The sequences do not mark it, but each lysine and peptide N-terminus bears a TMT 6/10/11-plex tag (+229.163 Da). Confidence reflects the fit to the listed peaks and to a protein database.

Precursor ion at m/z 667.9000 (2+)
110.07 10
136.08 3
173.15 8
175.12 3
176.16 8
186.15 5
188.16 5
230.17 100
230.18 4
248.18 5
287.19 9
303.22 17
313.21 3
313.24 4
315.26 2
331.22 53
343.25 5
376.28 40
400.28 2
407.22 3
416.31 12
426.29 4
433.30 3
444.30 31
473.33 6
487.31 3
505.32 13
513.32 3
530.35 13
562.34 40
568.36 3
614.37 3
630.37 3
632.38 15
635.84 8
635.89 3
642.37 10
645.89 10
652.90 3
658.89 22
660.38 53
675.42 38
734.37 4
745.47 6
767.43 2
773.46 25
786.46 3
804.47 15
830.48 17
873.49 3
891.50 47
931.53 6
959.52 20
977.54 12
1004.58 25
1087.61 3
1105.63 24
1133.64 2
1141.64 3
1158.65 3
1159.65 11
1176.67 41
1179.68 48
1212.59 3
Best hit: TISELGEK - secure, 99%
Molecular formula: C53[13C]8H105N11[15N]2O19
Calculated monoisotopic mass: 1333.7859 Da
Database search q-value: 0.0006
Residues whose order the peaks leave open: none
Matched peaks:
230.17  intact tag
303.22  a1
331.22  b1
376.28  y1
416.31  a2
426.29  b2-H2O
444.30  b2
487.31  y2-H2O
505.32  y2
513.32  b3-H2O
562.34  y3
632.38  a4
642.37  b4-H2O
658.89  prec-H2O²⁺
660.38  b4
675.42  y4
745.47  a5
773.46  b5
786.46  y5-H2O
804.47  y5
830.48  b6
873.49  y6-H2O
891.50  y6
931.53  a7
959.52  b7
1004.58  y7

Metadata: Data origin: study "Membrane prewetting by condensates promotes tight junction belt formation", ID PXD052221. Organism: Canis lupus familiaris. Recorded for this sample: strain: MDCK-II. Cleaved with trypsin. Acquisition was done on Orbitrap Fusion Lumos.